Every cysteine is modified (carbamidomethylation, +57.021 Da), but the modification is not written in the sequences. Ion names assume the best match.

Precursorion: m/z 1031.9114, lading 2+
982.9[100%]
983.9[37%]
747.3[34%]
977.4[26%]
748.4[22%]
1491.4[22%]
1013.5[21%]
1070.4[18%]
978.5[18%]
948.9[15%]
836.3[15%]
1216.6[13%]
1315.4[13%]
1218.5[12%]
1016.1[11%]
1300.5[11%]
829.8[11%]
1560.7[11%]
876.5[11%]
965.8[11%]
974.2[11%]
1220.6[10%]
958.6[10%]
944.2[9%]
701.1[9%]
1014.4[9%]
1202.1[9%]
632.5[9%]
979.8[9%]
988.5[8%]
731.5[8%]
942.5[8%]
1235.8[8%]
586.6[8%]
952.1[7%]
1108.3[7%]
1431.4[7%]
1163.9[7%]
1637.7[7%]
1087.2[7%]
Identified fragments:
* 632.5 = y5
* 747.3 = y6
* 876.5 = y7
* 977.4 = y8
* 1491.4 = y12
* 701.1 = b5
* 1431.4 = b11
* 1560.7 = b12
* 988.5 = b8-98
* 1218.5 = b10-98
* 982.9 = prec-98^2+
* 978.5 = y8 M+1
Leading candidate: FQS(+79.97)EEQ(+0.98)QQTEDELQDK
Match confidence: low
Next best: FQS(+79.97)EEQQ(+0.98)QTEDELQDK - very low; FQS(+79.97)EEQQQ(+0.98)TEDELQDK - very low; FQ(+0.98)S(+79.97)EEQQQTEDELQDK - very low
Measured neutral mass: 2061.808 Da

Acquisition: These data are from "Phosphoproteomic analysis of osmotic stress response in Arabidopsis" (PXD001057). The origin of the sample is Arabidopsis thaliana. Seedlings grown in liquid culture 10 d with 14N or 15N nitrogen; mixed 1:1 (treated/control); soluble proteins methanol/chloroform precipitated, trypsin digested, SCX fractionated, TiO2 phosphopeptide enrichment, LC-MS/MS on LTQ Orbitrap. Recorded for this sample: strain: Columbia-0; genotype: wild type; time: 10 d growth, 5 min treatment; medium: modified Murashige and Skoog liquid medium with 1% sucrose; extract: soluble fraction, phosphopeptides enriched by TiO2; fraction: SCX fraction 4. The data come from LTQ Orbitrap. Fragment m/z values are accurate only to about 0.5.